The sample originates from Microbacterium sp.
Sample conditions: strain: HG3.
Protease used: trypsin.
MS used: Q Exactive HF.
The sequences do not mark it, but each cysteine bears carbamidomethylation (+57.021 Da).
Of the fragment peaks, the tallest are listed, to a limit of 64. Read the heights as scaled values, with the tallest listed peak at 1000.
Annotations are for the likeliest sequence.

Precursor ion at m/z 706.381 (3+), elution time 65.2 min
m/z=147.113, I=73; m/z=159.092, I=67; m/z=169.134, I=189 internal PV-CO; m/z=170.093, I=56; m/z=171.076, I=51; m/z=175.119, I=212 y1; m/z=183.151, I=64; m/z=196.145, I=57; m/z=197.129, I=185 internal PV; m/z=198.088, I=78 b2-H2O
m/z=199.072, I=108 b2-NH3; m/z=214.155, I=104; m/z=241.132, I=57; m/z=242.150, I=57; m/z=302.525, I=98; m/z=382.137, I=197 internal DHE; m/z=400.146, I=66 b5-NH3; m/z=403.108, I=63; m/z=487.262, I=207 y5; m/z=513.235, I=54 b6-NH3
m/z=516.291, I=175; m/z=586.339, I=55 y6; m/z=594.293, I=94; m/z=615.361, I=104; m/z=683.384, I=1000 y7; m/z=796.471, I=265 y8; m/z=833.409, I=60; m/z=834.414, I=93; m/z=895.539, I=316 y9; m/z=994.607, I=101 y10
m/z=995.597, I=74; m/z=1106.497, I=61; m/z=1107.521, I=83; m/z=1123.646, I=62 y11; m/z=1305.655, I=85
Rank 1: QSGSGLVLDHEVVLPVGTGPR (90%)
Mods: none; Intensity explained: 66%; Bond coverage: 8 of 20; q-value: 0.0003; Stretches of unproven order: Q1-H10, G17-P20